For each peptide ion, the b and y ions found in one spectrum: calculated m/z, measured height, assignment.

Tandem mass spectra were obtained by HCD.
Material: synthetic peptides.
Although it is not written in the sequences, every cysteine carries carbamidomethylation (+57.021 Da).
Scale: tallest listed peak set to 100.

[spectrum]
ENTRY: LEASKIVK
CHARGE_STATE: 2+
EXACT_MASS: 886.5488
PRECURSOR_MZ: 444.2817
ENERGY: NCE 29
m/z 相対強度 帰属
147.113 24.00 y1
243.134 39.99 b2
246.181 9.00 y2
314.171 3.00 b3
323.218 7.00 y6²⁺
359.265 7.00 y3
387.740 8.00 y7²⁺
487.360 3.00 y4
529.298 9.00 b5
574.392 14.00 y5
642.382 5.00 b6
645.429 100.00 y6
741.451 4.00 b7
774.472 50.00 y7

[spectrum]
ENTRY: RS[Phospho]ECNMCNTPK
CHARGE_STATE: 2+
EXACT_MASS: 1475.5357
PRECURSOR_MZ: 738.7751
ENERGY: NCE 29
m/z 相対強度 帰属
147.113 3.00 y1
244.166 100.00 y2
324.107 12.00 b2
345.213 16.00 y3
617.196 10.00 b9²⁺
619.287 8.00 y5
727.223 10.00 b5
750.327 6.00 y6
858.263 12.00 b6
1018.294 12.00 b7
1024.401 7.00 y8
1132.337 12.00 b8
1153.443 14.00 y9
1233.385 25.00 b9
1330.437 5.00 b10

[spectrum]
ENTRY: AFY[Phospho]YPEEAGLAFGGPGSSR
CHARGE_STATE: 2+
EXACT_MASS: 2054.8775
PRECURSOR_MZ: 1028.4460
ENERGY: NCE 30
m/z 相対強度 帰属
175.119 2.00 y1
219.113 18.99 b2
262.151 3.00 y2
406.204 1.00 y4
462.142 100.00 b3
503.257 7.00 y5
560.279 9.00 y6
617.300 20.00 y7
625.206 13.00 b4
716.347 5.00 y15²⁺
764.369 22.00 y8
797.878 4.00 y16²⁺
835.406 26.00 y9
851.301 2.00 b6
948.490 5.00 y10
980.344 2.00 b7
1005.511 28.00 y11
1051.381 2.00 b8
1076.548 24.00 y12
1205.591 13.00 y13
1334.634 6.00 y14
1431.686 60.01 y15
1594.750 6.00 y16

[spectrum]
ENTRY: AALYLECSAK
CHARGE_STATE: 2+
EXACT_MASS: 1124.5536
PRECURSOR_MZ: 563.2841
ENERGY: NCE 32
m/z 相対強度 帰属
143.081 26.00 b2
147.113 4.00 y1
218.150 4.00 y2
256.166 37.01 b3
305.182 13.00 y3
354.173 1.00 y6²⁺
419.229 5.00 b4
435.705 3.00 y7²⁺
465.213 29.00 y4
492.247 2.00 y8²⁺
594.255 47.00 y5
707.339 100.00 y6
870.403 93.02 y7
983.487 24.00 y8
1054.524 3.00 y9

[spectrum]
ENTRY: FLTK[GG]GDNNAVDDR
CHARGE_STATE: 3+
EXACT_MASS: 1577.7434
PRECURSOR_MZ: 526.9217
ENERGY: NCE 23
m/z 相対強度 帰属
175.119 3.00 y1
252.624 4.00 y4²⁺
261.160 26.00 b2
288.143 2.00 y5²⁺
290.146 11.00 y2
345.164 2.00 y6²⁺
362.207 5.00 b3
402.186 2.00 y7²⁺
405.173 32.01 y3
445.722 2.00 b7²⁺
488.210 3.00 y9²⁺
502.743 15.00 b8²⁺
504.241 77.00 y4
538.262 18.01 b9²⁺
575.278 26.00 y5
587.796 1.00 b10²⁺
604.345 3.00 b4
609.279 11.00 y10²⁺
645.310 1.00 b11²⁺
659.803 100.00 y11²⁺
689.321 6.00 y6
716.345 9.00 y12²⁺
776.394 4.00 b6
803.364 1.00 y7
890.437 4.00 b7
975.413 5.00 y9
1004.480 1.00 b8
1075.517 3.00 b9

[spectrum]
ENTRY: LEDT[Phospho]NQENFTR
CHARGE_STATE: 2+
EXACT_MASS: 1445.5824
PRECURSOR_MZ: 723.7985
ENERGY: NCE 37
m/z 相対強度 帰属
175.119 64.01 y1
243.134 66.99 b2
276.167 43.99 y2
358.161 12.00 b3
423.235 40.99 y3
537.278 93.02 y4
666.321 100.00 y5
794.379 68.99 y6
908.422 68.02 y7

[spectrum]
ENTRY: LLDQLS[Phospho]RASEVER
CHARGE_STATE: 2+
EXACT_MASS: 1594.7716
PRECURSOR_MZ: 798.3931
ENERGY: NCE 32
m/z 相対強度 帰属
175.119 100.00 y1
227.175 17.00 b2
304.162 14.00 y2
342.202 12.00 b3
403.230 46.00 y3
423.725 37.01 y7²⁺
507.224 5.00 y8²⁺
532.273 9.00 y4
619.305 52.98 y5
627.796 35.01 y10²⁺
685.309 16.00 y11²⁺
690.342 34.01 y6
846.443 13.00 y7
1193.556 10.00 b10
1254.584 25.00 y10
1421.667 9.00 b12

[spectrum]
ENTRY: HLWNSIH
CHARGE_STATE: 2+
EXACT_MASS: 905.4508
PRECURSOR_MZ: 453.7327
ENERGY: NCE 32
m/z 相対強度 帰属
156.077 100.00 y1
251.150 49.00 b2
269.161 8.00 y2
356.193 6.00 y3
470.236 5.00 y4
551.273 10.00 b4
638.305 13.00 b5
656.315 20.00 y5
769.399 7.00 y6

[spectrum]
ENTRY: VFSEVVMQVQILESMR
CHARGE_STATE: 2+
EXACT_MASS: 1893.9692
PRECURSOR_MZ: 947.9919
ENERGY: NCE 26
m/z 相対強度 帰属
175.119 7.41 y1
247.144 7.41 b2
334.176 7.41 b3
393.191 22.22 y3
463.219 33.33 b4
522.234 33.33 y4
562.287 37.04 b5
635.318 29.64 y5
661.356 22.22 b6
748.402 22.22 y6
792.396 14.82 b7
876.461 59.28 y7
920.455 22.22 b8
975.529 51.86 y8
1019.523 14.82 b9
1103.588 62.94 y9
1234.628 100.00 y10
1333.697 70.36 y11
1432.765 7.41 y12

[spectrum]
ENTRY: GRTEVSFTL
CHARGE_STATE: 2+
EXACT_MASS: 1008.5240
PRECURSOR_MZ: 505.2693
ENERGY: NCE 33
m/z 相対強度 帰属
132.102 52.00 y1
214.130 4.00 b2
233.150 77.98 y2
315.178 3.00 b3
315.664 4.00 b6²⁺
389.198 2.00 b7²⁺
439.722 13.00 b8²⁺
444.220 32.01 b4
543.289 37.01 b5
630.321 83.01 b6
777.389 100.00 b7
878.437 32.01 b8